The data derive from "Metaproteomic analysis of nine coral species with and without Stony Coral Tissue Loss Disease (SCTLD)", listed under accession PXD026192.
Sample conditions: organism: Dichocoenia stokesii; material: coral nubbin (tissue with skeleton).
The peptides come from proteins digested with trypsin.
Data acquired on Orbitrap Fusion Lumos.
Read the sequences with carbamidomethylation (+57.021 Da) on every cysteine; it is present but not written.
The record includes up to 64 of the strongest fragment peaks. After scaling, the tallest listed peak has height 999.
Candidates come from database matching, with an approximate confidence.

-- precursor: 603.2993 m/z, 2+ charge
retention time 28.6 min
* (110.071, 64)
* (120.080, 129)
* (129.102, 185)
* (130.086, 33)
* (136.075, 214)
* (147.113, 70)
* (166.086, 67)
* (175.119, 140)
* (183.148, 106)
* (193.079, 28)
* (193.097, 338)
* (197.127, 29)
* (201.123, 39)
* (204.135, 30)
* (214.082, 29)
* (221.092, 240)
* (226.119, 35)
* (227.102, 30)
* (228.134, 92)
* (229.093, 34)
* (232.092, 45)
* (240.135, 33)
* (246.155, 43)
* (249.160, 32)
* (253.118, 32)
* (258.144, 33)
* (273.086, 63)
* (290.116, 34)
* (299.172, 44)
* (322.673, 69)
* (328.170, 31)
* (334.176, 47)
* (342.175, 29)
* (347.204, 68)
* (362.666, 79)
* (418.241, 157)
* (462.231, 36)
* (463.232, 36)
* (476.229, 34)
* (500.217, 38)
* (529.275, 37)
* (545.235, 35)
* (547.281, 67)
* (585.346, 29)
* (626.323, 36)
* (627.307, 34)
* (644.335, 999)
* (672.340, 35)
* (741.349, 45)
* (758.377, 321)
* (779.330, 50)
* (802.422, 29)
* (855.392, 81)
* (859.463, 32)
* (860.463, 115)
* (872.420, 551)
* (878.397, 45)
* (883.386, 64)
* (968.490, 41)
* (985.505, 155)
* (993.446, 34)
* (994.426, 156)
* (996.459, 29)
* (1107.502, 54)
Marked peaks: 175.119 [y1], 246.155 [y2], 347.204 [y3], 418.241 [y4], 547.281 [y5], 644.335 [y6], 322.673 [y6(2+)], 758.377 [y7], 872.420 [y8], 985.505 [y9], 221.092 [b2], 334.176 [b3], 529.275 [y5-H2O], 626.323 [y6-H2O], 627.307 [y6-NH3], 741.349 [y7-NH3], 855.392 [y8-NH3], 545.235 [b5-NH3], 193.097 [a2], 227.102 [int(PE)], 228.134 [int(LN)], 229.093 [int(NN)], 342.175 [int(LNN)], 136.075 [Y immonium]
Best match: GYLNNPEATAR (confidence 99%)
Mods: none | Chemical formula: C51H80N16O18 | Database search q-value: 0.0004 | Stretches of unproven order: G1-Y2